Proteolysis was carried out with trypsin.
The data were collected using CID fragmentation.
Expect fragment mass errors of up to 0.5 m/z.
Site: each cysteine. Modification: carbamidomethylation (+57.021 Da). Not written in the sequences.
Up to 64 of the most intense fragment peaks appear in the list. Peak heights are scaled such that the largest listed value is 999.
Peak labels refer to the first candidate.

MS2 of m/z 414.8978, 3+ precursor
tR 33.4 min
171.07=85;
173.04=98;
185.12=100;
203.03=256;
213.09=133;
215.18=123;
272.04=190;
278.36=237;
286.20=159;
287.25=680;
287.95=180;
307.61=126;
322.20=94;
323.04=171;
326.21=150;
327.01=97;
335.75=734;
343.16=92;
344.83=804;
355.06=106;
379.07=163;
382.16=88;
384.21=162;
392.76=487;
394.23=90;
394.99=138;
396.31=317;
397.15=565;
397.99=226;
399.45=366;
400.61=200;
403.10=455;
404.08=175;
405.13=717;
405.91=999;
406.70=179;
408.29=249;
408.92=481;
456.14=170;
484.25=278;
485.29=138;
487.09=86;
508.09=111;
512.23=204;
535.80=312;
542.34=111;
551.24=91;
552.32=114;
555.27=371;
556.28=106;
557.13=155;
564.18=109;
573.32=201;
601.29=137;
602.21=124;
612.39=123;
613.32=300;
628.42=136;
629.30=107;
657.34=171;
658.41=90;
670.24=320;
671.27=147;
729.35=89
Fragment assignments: y7^2 = 379.07, y10^2 = 564.18, b2 = 272.04, b3-H2O = 355.06, y5^2 or b5^2 = 287.25, y6^2 or b6^2 = 335.75, y5 or b5 = 573.32, y6 or b6 = 670.24, precursor-H2O^3 = 408.92
Top hit: DRTISPDIAVR (confidence 0.85) / something unlisted (confidence 0.15)
PTMs: none
Chemical formula: C52H91N17O18
Mass error: -1.0 ppm
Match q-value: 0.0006
Precursor neutral mass: 1241.672 Da
Residues whose order the peaks leave open: T3-I4, S5-R11